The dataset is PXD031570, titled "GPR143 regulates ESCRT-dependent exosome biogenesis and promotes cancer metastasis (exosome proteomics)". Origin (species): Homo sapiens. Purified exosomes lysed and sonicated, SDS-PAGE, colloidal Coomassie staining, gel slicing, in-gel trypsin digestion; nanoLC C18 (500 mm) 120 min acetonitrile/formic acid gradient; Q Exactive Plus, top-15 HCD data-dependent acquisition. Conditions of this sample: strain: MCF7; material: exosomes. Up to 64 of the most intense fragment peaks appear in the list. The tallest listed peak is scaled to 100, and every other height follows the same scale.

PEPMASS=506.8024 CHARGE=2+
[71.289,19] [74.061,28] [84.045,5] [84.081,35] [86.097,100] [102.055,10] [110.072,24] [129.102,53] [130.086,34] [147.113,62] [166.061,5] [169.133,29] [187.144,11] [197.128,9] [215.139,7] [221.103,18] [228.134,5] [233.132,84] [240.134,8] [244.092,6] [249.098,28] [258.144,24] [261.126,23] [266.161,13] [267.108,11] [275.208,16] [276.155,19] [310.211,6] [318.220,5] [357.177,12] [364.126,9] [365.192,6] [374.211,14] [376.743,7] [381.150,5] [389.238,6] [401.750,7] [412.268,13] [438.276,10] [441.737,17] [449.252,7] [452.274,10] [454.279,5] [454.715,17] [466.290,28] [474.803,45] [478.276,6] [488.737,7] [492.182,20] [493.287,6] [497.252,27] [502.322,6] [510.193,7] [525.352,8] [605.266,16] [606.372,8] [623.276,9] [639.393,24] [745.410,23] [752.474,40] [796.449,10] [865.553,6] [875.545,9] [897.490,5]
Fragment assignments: [(84.08, "imm. K-NH3"), (86.10, "imm. L/I"), (110.07, "imm. H"), (129.10, "y1-H2O"), (130.09, "y1-NH3"), (147.11, "y1"), (197.13, "b2-CH4SO"), (233.13, "a2"), (261.13, "b2"), (275.21, "y2"), (310.21, "b3-CH4SO"), (365.19, "NLH internal"), (374.21, "b3"), (376.74, "y6^2"), (412.27, "y3"), (474.80, "parent-CH4SO^2"), (478.28, "LNLH internal"), (493.29, "NLHK internal"), (525.35, "y4"), (639.39, "y5"), (752.47, "y6"), (865.55, "y7")]
Assignment: M[+15.9949]LLNLHKK (99%)
Chemical formula: C45H81N13O11S; Theoretical neutral mass: 1011.5899 Da; Error: +0.3 ppm; Bond coverage: 7 of 7; Protein: 26S proteasome non-ATPase regulatory subunit 14 (PSMD14, O00487); Position in protein: 216-223; Taxon: Homo sapiens; Stretches of unproven order: none